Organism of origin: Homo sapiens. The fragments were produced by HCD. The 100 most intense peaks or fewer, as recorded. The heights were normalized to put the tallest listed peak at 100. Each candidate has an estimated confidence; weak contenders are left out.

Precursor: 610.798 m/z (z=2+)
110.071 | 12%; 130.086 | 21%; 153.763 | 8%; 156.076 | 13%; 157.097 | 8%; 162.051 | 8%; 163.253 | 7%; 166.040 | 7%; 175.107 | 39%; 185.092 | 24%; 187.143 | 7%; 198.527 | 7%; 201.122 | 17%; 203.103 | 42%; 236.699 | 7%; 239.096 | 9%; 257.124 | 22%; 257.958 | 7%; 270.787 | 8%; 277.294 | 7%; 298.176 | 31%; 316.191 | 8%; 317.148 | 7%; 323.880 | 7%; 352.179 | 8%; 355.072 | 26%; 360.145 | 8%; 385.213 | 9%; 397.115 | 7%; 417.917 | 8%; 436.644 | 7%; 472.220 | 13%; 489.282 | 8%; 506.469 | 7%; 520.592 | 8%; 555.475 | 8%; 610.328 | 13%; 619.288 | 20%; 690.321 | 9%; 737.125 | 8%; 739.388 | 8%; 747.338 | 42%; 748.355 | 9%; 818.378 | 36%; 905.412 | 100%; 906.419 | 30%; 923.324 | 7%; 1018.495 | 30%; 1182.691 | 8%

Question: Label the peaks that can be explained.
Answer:
110.071,imm. H
156.076,y1
175.107,a2
185.092,b2-H2O
201.122,int IS
203.103,b2
257.124,y2
298.176,b3-H2O
316.191,b3
317.148,int SQT
385.213,b4-H2O
472.220,y4
619.288,y5
690.321,y6
747.338,y7
818.378,y8
905.412,y9
906.419,y9 M+1
1018.495,y10

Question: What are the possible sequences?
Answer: {"TTISAGAFSQTH": 0.99}

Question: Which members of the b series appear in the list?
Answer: b2 and b3.